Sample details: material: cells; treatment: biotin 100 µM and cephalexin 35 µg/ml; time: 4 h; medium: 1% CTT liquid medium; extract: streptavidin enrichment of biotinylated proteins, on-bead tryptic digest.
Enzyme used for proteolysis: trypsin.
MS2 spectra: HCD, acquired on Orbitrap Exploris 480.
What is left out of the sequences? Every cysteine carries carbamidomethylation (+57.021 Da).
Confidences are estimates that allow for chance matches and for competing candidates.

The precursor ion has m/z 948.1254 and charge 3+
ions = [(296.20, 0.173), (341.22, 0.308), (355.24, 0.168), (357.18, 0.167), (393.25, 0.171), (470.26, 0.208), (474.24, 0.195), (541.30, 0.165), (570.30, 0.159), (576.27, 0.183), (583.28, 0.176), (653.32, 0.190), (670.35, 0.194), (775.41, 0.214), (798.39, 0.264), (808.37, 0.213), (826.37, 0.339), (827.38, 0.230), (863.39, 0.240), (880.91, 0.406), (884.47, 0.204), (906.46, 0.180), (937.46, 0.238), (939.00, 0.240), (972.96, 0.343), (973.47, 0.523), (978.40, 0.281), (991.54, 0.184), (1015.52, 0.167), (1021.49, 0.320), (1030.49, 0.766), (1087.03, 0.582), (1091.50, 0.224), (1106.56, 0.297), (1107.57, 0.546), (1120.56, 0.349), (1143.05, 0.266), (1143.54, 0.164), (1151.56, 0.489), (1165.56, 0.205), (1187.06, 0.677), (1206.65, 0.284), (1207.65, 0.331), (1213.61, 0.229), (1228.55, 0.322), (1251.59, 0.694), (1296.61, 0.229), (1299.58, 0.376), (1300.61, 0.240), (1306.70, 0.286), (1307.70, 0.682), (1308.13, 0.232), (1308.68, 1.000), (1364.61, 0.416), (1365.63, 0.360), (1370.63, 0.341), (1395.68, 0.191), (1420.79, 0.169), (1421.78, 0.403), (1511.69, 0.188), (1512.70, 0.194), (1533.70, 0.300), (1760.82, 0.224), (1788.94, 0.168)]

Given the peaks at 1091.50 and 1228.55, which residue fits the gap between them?
The gap comes to 137.05. The residue that fits is histidine (H), residue mass 137.06.

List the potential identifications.
- LNIEAELDAINLYAAHIDATDNEDAK | 99%

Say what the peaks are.
341.22 is b3; 357.18 is int NIE; 470.26 is b4; 541.30 is b5; 576.27 is y5; 653.32 is b6-NH3; 670.35 is b6; 863.39 is y8; 880.91 is y16²⁺; 937.46 is y17²⁺; 972.96 is y18²⁺; 978.40 is y9; 1021.49 is y19-H2O²⁺; 1030.49 is y19²⁺; 1087.03 is y20²⁺; 1091.50 is y10; 1143.05 is y21-NH3²⁺; 1151.56 is y21²⁺; 1187.06 is y22²⁺; 1228.55 is y11; 1251.59 is y23²⁺; 1299.58 is y12; 1308.13 is y24²⁺; 1370.63 is y13; 1533.70 is y14; 1760.82 is y16
Likely co-fragmented peptide: LIQAQSTAAMLTTFNEVDMGEVMALR/3 at m/z 947.47, with 355.24 is b3; 775.41 is y7; 906.46 is y8; 1015.52 is b10; 1120.56 is y10